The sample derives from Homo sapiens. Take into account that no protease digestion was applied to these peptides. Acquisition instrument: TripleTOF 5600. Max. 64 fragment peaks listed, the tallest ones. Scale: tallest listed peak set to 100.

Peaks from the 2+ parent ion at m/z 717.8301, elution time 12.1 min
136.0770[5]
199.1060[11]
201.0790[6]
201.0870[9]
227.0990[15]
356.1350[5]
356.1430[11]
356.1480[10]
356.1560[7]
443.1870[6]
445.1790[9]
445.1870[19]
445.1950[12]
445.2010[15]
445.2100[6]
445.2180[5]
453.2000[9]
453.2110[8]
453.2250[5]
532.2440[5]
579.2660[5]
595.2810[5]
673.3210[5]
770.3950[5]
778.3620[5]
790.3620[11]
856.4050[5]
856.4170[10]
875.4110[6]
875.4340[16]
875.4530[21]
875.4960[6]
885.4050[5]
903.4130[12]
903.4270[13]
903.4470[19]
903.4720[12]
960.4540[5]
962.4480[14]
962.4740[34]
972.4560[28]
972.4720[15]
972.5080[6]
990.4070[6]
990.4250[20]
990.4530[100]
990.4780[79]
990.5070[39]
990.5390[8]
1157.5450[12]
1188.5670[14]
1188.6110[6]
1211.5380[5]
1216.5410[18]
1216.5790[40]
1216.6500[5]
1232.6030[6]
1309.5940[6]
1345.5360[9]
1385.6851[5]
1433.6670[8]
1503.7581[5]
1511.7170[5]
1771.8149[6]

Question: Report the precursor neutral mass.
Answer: 1433.646 Da [(m/z − 1.00728) × 2].

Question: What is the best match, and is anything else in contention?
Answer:
* DSGYRPNLSPEEA, very high

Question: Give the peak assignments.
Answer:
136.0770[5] imm Y
199.1060[11] ?
201.0790[6] ?
201.0870[9] y(2)-H2O
227.0990[15] ?
356.1350[5] ?
356.1430[11] ?
356.1480[10] internal PEE
356.1560[7] ?
443.1870[6] internal SPEE
445.1790[9] ?
445.1870[19] ?
445.1950[12] y(4)
445.2010[15] ?
445.2100[6] ?
445.2180[5] ?
453.2000[9] ?
453.2110[8] ?
453.2250[5] ?
532.2440[5] y(5)
579.2660[5] b(5)
595.2810[5] ?
673.3210[5] b(12)++
770.3950[5] ?
778.3620[5] ?
790.3620[11] b(7)
856.4050[5] y(8)
856.4170[10] ?
875.4110[6] ?
875.4340[16] a(8)
875.4530[21] ?
875.4960[6] ?
885.4050[5] b(8)-H2O
903.4130[12] ?
903.4270[13] b(8)
903.4470[19] ?
903.4720[12] ?
960.4540[5] ?
962.4480[14] ?
962.4740[34] a(9)
972.4560[28] b(9)-H2O
972.4720[15] ?
972.5080[6] ?
990.4070[6] ?
990.4250[20] ?
990.4530[100] b(9)
990.4780[79] ?
990.5070[39] ?
990.5390[8] ?
1157.5450[12] y(10)-H2O
1188.5670[14] a(11)
1188.6110[6] ?
1211.5380[5] ?
1216.5410[18] b(11)
1216.5790[40] ?
1216.6500[5] ?
1232.6030[6] y(11)
1309.5940[6] ?
1345.5360[9] ?
1385.6851[5] ?
1433.6670[8] ?
1503.7581[5] ?
1511.7170[5] ?
1771.8149[6] ?

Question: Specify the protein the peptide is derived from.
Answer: Proteasome subunit beta type-8 (PSMB8, P28062), residues 212 to 224.

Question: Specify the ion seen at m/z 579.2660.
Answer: The signal at m/z 579.2660 corresponds to b(5), namely the first 5 residues (DSGYR), charge 1+.

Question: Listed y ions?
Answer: y4, y5, y8 and y11.